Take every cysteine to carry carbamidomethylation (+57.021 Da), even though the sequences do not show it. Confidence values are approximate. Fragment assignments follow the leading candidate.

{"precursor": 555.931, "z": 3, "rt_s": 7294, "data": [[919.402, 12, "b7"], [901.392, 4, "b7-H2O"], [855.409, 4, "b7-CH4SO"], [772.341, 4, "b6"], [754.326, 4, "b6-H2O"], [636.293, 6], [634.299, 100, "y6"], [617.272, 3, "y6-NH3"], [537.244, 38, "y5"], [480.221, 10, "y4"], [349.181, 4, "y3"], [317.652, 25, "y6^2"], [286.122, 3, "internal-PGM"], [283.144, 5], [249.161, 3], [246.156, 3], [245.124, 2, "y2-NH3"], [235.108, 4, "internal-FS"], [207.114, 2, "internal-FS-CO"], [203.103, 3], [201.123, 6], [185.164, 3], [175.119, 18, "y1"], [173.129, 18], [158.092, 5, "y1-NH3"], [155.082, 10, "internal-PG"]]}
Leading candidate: M[Oxidation]DKFFSFIPGMSSR 99%
PTMs: oxidation on M1 | Chemical formula: C75H112N18O21S2 | Calculated mass: 1664.7691 Da | Bonds covered: 7 of 13

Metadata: Proteins were proteolysed with trypsin. Measurements were performed with Q Exactive as the instrument.